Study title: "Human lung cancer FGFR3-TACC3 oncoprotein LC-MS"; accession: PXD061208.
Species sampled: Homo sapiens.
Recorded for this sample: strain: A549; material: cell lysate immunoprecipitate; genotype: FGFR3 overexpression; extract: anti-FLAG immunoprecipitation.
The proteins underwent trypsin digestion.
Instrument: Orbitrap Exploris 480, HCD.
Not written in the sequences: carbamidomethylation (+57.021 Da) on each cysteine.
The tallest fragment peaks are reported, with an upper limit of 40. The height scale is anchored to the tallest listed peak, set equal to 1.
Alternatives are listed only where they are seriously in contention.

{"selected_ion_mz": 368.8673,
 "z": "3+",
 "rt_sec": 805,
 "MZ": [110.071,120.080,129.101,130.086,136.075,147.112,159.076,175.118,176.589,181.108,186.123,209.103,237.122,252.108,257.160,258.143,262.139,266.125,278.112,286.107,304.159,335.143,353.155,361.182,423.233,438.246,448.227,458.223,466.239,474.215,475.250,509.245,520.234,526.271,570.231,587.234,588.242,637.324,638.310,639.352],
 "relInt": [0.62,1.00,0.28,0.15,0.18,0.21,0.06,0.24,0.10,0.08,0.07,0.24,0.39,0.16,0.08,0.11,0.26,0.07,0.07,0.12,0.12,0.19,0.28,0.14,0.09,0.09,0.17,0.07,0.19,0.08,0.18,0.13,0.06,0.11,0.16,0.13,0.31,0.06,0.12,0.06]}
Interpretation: HAGSLLNHQK
Probability: 0.99
Modified residues: none; Calculated monoisotopic mass: 1103.5836 Da; Mass error: -3.2 ppm; Intensity explained: 42%; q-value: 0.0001; Protein: Zinc finger protein 646 (ZNF646, O15015); Protein positions: 1688-1697; Order taken from the database: H1-A2, N7-Q9
Peaks accounted for: {"y1": 147.112, "y4": 526.271, "y5": 639.352, "b2": 209.103, "b3": 266.125, "b4": 353.155, "b5": 466.239, "y1-H2O": 129.101, "y1-NH3": 130.086, "y2-H2O": 257.160, "y2-NH3": 258.143, "y4-NH3": 509.245, "b4-H2O": 335.143, "b5-H2O": 448.227, "a2": 181.108, "a5": 438.246, "imm. H": 110.071}